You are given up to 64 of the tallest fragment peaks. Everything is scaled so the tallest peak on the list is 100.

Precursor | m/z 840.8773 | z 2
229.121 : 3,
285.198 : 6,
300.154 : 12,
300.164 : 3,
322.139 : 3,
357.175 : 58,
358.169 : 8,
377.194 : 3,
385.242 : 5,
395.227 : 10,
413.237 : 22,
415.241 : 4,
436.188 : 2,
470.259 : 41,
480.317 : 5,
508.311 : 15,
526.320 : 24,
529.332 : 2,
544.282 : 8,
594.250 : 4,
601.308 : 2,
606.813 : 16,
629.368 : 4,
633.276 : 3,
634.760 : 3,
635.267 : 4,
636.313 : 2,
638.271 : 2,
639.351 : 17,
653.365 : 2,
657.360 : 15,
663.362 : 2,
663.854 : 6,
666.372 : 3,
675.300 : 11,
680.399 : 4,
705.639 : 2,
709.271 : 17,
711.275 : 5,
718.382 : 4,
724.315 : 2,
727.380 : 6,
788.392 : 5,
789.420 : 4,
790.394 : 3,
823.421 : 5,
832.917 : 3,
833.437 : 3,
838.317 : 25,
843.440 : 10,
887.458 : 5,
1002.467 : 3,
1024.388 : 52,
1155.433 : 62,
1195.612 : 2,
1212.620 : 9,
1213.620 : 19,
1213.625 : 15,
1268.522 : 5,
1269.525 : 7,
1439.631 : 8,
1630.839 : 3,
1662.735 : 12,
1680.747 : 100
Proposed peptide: ELGLIMWEDC(cam)GMAR
Confidence: 99%
Formula: C71H113N19O22S3; Calculated monoisotopic mass: 1679.7470 Da; Matched intensity: 57%; Bonds covered: 8 of 13; Measured neutral mass: 1679.740 Da
Ion assignments: 1680.747 [prec] | 1155.433 [y9] | 1024.388 [y8] | 838.317 [y7] | 526.320 [b5] | 413.237 [b4] | 639.351 [b6-H2O] | 709.271 [y6] | 657.360 [b6] | 508.311 [b5-H2O] | 300.154 [b3] | 843.440 [b7] | 395.227 [b4-H2O] | 1269.525 [y10 isotope] | 1268.522 [y10] | 385.242 [a4] | 635.267 [y10++ isotope] | 594.250 [y5] | 629.368 [a6] | 634.760 [y10++] | 377.194 [y3]

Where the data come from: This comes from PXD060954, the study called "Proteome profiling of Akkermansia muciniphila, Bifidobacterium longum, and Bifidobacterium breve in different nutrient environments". Sampled organism(s): Akkermansia muciniphila ATCC BAA-835. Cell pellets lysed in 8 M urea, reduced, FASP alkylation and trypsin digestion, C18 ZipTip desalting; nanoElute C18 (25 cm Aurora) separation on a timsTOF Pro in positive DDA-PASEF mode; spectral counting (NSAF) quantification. Sample details: strain: ATCC BAA-835; treatment: monoculture; medium: BHI base medium; material: cell pellet; time: 24 h. The proteins were cleaved with trypsin. For these measurements the instrument was timsTOF Pro.